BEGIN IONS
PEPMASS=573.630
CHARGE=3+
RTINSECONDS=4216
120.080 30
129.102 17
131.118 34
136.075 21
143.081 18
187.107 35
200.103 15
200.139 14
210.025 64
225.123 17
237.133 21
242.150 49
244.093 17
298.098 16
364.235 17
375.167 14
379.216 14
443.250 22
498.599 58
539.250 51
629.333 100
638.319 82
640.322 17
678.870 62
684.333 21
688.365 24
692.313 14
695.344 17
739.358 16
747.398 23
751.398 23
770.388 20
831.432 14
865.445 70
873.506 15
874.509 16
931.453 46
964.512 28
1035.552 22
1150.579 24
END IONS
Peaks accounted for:
mz,ion
379.216,y_3 +HSK(+8)
539.250,y_4 +C(cam)
638.319,y_5 +V
751.398,y_6 +I
865.445,y_7 +N
964.512,y_8 +V
1035.552,y_9 +A
1150.579,y_10 +D
242.150,b_2 +LQ
684.333,b_6
739.358,b_13^2
695.344,y_12-NH3^2
225.123,b_2-NH3
Likeliest peptide: LQAQQDAVNIVC(cam)HSK(+8), probability 99%
Cleavages seen: 10 of 14
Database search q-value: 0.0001
Species: Homo sapiens
Order not shown by the fragments: L1-Q2, A3-Q5, S14-K15

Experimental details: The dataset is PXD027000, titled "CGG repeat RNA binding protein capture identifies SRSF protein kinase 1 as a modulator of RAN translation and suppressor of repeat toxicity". Sample: Homo sapiens. The sample was digested using trypsin. Fragmentation by HCD; spectra measured on Orbitrap Fusion.